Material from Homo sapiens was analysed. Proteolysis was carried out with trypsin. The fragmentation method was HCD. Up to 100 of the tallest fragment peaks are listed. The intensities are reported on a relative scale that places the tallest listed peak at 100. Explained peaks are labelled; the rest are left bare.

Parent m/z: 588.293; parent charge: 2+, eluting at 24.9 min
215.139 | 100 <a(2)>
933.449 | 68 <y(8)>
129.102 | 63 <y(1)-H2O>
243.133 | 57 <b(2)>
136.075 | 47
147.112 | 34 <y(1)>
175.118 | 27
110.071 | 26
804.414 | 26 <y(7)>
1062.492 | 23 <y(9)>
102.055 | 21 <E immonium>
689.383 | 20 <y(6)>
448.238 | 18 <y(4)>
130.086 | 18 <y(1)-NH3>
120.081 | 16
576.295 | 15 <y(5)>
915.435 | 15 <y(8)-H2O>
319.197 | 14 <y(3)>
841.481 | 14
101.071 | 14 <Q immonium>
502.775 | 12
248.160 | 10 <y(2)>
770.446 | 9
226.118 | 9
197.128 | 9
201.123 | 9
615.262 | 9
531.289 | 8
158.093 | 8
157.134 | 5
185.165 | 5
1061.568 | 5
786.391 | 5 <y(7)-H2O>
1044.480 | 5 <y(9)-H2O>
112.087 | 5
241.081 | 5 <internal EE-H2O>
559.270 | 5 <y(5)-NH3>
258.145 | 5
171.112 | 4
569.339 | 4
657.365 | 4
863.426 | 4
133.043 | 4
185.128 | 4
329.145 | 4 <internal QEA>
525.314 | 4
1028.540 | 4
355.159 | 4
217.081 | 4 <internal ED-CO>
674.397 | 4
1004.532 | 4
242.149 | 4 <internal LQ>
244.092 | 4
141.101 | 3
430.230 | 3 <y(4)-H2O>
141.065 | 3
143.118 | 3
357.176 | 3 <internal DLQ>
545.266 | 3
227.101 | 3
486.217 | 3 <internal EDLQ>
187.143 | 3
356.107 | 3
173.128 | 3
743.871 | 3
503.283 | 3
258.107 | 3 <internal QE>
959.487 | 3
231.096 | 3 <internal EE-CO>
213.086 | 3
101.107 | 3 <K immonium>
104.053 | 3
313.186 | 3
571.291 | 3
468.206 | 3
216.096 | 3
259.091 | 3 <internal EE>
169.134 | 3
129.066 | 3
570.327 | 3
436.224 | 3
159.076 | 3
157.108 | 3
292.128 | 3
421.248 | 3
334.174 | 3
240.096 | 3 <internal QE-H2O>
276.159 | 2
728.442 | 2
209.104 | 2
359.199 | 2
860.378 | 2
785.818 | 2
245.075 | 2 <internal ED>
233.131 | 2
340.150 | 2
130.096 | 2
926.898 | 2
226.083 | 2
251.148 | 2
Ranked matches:
* LEEDLQEATK [near certain]
Mods: none | Molecular formula: C49H82N12O21 | Calculated mass: 1174.5717 Da | Share of listed intensity explained: 60% | Source protein: Polyamine-modulated factor 1-binding protein 1 (PMFBP1, Q8TBY8) | Protein positions: 605-614 | Species: Homo sapiens | Observed mass: 1174.571 Da | Order not fixed by the main ion series: none